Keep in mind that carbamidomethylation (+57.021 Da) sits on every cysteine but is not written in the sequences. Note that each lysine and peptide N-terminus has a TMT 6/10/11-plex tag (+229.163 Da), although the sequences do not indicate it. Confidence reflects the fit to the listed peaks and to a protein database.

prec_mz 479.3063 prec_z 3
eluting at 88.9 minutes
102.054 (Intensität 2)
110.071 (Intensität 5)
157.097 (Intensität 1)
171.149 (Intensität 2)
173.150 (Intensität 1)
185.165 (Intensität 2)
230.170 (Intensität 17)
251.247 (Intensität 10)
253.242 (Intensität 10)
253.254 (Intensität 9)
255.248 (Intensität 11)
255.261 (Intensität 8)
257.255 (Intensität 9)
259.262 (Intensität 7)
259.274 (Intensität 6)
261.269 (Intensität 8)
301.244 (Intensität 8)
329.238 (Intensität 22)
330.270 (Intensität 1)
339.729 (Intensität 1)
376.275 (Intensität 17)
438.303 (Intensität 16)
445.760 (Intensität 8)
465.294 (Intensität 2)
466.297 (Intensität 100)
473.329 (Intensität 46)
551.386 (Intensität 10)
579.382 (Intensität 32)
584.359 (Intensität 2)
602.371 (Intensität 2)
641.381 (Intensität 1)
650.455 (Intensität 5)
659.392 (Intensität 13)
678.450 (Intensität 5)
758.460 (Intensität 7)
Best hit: VHLVVGEPK
Assignment confidence: firm, 99%
PTMs: only the fixed ones | Chemical formula: C61[13C]8H116N14[15N]2O16 | Monoisotopic mass: 1434.8964 Da | Backbone bonds with an ion: 8 of 8 | Protein match: Filamin (MGAL_10B000650, A0A8B6DL76)
Explained peaks: 376.275 is y1 +K; 473.329 is y2 +P; 602.371 is y3 +E; 659.392 is y4 +G; 758.460 is y5 +V; 329.238 is b1 +V; 466.297 is b2 +H; 579.382 is b3 +L; 678.450 is b4 +V; 339.729 is b4^2+; 584.359 is y3-H2O; 641.381 is y4-H2O; 301.244 is a1; 438.303 is a2; 551.386 is a3; 650.455 is a4; 157.097 is int VG; 102.054 is Imm-E; 110.071 is Imm-H; 230.170 is cleaved tag

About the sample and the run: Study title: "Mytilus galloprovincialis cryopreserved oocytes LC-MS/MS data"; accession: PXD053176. The sample comes from Mytilus galloprovincialis. Proteins were digested with trypsin. Acquired on LTQ Orbitrap Elite.